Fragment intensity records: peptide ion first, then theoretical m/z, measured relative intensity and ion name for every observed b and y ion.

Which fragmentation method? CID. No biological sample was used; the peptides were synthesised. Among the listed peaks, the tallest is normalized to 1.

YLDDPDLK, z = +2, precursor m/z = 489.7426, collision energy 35
m_z:260.197 RelativeIntensity:0.11 ion:y2
m_z:277.155 RelativeIntensity:0.27 ion:b2
m_z:392.182 RelativeIntensity:0.05 ion:b3
m_z:472.277 RelativeIntensity:0.21 ion:y4
m_z:507.209 RelativeIntensity:0.10 ion:b4
m_z:587.304 RelativeIntensity:0.07 ion:y5
m_z:702.330 RelativeIntensity:1.00 ion:y6
m_z:719.288 RelativeIntensity:0.12 ion:b6
m_z:815.415 RelativeIntensity:0.06 ion:y7
m_z:832.372 RelativeIntensity:0.03 ion:b7

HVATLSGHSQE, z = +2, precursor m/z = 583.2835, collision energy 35
m_z:237.135 RelativeIntensity:0.50 ion:b2
m_z:276.119 RelativeIntensity:0.03 ion:y2
m_z:308.172 RelativeIntensity:0.05 ion:b3
m_z:363.151 RelativeIntensity:0.06 ion:y3
m_z:402.212 RelativeIntensity:0.04 ion:b8^2
m_z:409.219 RelativeIntensity:0.04 ion:b4
m_z:445.728 RelativeIntensity:0.09 ion:b9^2
m_z:500.210 RelativeIntensity:0.29 ion:y4
m_z:509.757 RelativeIntensity:0.44 ion:b10^2
m_z:522.303 RelativeIntensity:0.10 ion:b5
m_z:557.231 RelativeIntensity:0.10 ion:y5
m_z:609.336 RelativeIntensity:0.05 ion:b6
m_z:644.263 RelativeIntensity:0.18 ion:y6
m_z:666.357 RelativeIntensity:0.04 ion:b7
m_z:757.348 RelativeIntensity:0.09 ion:y7
m_z:803.416 RelativeIntensity:0.18 ion:b8
m_z:858.395 RelativeIntensity:0.15 ion:y8
m_z:890.448 RelativeIntensity:0.11 ion:b9
m_z:929.432 RelativeIntensity:1.00 ion:y9
m_z:1028.501 RelativeIntensity:0.10 ion:y10